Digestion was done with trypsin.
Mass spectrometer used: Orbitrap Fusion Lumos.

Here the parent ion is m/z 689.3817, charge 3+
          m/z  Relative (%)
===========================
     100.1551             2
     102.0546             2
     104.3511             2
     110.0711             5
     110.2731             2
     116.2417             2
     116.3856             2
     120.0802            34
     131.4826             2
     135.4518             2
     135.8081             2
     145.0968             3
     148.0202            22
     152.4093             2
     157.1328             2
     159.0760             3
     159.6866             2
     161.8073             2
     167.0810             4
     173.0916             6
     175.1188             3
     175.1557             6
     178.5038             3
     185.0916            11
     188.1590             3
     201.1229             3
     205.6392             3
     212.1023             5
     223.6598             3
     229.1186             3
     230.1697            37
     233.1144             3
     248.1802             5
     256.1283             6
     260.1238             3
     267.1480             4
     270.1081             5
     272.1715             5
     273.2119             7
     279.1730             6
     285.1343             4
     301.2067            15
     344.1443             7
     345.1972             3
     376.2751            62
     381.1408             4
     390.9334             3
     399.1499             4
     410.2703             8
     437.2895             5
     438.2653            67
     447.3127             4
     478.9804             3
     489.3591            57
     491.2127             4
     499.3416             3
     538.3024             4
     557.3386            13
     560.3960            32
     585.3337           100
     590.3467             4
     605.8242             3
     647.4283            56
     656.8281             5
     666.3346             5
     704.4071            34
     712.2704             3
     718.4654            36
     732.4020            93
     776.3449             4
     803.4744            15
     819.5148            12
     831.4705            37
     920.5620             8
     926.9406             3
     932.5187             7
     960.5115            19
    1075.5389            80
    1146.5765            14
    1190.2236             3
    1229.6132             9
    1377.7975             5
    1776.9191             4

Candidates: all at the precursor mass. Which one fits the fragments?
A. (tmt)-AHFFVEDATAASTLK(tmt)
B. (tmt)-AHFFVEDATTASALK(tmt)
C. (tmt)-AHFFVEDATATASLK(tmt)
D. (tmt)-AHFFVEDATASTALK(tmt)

B fits best. Matched fragment ions of the b and y series: 12 for A, 15 for B, 13 for C and 13 for D.

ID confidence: near certain
Peak identities: 102.0546 = immonium E; 110.0711 = immonium H; 120.0802 = immonium F; 145.0968 = int(AT-CO); 159.0760 = int(AS); 173.0916 = int(AT); 201.1229 = int(VE-CO); 229.1186 = int(VE); 230.1697 = tag ion; 260.1238 = int(TAS); 273.2119 = a1; 285.1343 = int(HF); 301.2067 = b1; 344.1443 = int(VED); 376.2751 = y1; 410.2703 = a2; 438.2653 = b2; 489.3591 = y2; 491.2127 = int(FVED); 557.3386 = a3; 560.3960 = y3; 585.3337 = b3; 647.4283 = y4; 704.4071 = a4; 718.4654 = y5; 732.4020 = b4; 803.4744 = a5; 819.5148 = y6; 831.4705 = b5; 920.5620 = y7; 932.5187 = a6; 960.5115 = b6; 1075.5389 = b7; 1146.5765 = b8; 1229.6132 = b9-H2O